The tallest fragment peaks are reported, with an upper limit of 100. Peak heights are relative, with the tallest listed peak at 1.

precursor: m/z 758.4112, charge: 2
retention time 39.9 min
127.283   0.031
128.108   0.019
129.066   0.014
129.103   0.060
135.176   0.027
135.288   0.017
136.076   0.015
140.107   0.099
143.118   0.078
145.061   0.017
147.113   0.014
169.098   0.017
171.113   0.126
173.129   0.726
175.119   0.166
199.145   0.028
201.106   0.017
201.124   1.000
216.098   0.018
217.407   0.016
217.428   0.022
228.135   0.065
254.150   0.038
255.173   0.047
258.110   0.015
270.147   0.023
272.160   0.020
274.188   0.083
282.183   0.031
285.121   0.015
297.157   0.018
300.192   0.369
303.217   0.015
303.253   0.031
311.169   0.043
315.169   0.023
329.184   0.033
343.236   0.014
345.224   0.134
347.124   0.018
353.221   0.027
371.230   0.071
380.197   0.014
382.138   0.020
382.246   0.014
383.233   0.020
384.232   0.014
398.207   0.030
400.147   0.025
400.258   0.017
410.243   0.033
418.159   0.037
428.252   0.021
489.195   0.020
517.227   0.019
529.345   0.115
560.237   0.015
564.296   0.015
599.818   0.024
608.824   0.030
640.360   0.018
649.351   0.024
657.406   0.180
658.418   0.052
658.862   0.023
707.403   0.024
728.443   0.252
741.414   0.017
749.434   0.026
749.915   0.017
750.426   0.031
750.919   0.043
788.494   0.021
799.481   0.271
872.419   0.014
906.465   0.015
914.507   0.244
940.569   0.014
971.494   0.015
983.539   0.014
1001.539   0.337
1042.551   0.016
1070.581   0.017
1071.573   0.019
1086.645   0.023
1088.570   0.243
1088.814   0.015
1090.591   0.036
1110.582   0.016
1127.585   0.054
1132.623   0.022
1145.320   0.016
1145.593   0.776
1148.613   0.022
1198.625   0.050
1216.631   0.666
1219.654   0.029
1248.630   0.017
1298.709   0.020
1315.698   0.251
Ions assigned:
175.119: y1
274.188: y2
345.224: y3
529.345: y4
657.406: y5
728.443: y6
799.481: y7
914.507: y8
1001.539: y9
1088.570: y10
1145.593: y11
1216.631: y12
608.824: y12 2+
1315.698: y13
201.124: b2
300.192: b3
371.230: b4
428.252: b5
1127.585: y11-H2O
564.296: y11-H2O 2+
1198.625: y12-H2O
599.818: y12-H2O 2+
649.351: y13-H2O 2+
282.183: b3-H2O
353.221: b4-H2O
410.243: b5-H2O
173.129: a2
343.236: a4
400.258: a5
129.066: int(AG)
143.118: int(VA-CO)
145.061: int(GS)
171.113: int(VA)
199.145: int(VV)
216.098: int(AGS)
228.135: int(VAG)
258.110: int(DAA)
315.169: int(VAGS)
Peptide call: TVVAGSSDAAQK[+56.0262]AVR 90%
Mods: propionylation on K12 | Formula: C63H110N20O23 | Calculated mass: 1514.8053 Da | Precursor mass error: +1.7 ppm | Backbone bonds with an ion: 13 of 14 | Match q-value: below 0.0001 | Measured neutral mass: 1514.808 Da

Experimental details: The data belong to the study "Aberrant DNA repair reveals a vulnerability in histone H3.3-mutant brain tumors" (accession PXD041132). The biological material was derived from Homo sapiens. Sample details: strain: U2OS; material: cells (histone gel bands from total extract). The enzyme used for digestion was trypsin. Fragment spectra were generated by HCD and measured on Q Exactive HF.